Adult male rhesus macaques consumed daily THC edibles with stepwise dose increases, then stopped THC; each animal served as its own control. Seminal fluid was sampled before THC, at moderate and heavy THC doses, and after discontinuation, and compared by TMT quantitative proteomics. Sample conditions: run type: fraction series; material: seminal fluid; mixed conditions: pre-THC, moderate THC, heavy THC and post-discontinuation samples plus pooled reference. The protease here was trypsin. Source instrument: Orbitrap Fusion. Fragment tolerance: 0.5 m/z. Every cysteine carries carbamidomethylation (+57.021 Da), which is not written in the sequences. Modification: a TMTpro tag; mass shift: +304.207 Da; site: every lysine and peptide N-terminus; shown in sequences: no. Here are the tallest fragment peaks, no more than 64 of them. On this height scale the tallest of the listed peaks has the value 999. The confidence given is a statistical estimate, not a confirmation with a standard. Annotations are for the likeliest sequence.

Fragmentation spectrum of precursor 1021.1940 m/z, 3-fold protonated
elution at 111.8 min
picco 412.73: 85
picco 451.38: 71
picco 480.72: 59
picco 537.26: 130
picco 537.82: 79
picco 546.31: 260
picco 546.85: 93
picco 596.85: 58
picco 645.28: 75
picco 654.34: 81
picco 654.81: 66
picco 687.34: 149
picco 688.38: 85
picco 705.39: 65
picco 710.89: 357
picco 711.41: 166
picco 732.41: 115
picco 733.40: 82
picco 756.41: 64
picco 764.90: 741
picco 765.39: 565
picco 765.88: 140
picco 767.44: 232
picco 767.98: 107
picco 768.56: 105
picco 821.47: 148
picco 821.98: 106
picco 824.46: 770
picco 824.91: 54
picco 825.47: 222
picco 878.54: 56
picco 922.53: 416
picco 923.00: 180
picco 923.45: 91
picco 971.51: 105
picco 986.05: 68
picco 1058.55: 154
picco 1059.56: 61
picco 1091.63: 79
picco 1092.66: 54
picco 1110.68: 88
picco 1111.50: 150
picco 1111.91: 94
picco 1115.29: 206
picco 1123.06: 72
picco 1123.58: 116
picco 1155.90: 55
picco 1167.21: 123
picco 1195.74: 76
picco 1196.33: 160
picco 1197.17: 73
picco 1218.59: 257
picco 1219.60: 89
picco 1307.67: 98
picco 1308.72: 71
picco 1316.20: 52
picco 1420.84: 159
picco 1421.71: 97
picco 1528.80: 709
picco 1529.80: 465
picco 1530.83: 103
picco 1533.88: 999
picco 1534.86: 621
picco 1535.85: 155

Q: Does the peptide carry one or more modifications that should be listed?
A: Yes. Present: oxidation on M19.

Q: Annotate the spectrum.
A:
m/z 412.73: y4^2
m/z 451.38: y1
m/z 546.31: b7^2
m/z 596.85: b8^2
m/z 654.34: b9^2
m/z 710.89: b10^2
m/z 764.90: y10^2
m/z 767.44: b11^2
m/z 821.47: y11^2
m/z 824.46: y4
m/z 922.53: b14^2
m/z 971.51: y5
m/z 986.05: y14^2
m/z 1058.55: y6
m/z 1059.56: y6 M+1
m/z 1091.63: b7
m/z 1092.66: b7 M+1
m/z 1110.68: b17-H2O^2
m/z 1218.59: y7
m/z 1219.60: y7 M+1
m/z 1307.67: b9
m/z 1308.72: b9 M+1
m/z 1420.84: b10
m/z 1421.71: b10 M+1
m/z 1528.80: y10
m/z 1529.80: y10 M+1
m/z 1533.88: b11
m/z 1534.86: b11 M+1

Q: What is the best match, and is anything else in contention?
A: {"ELSQDTITDLLPNVCSFPM[+15.9949]EK": "secure"}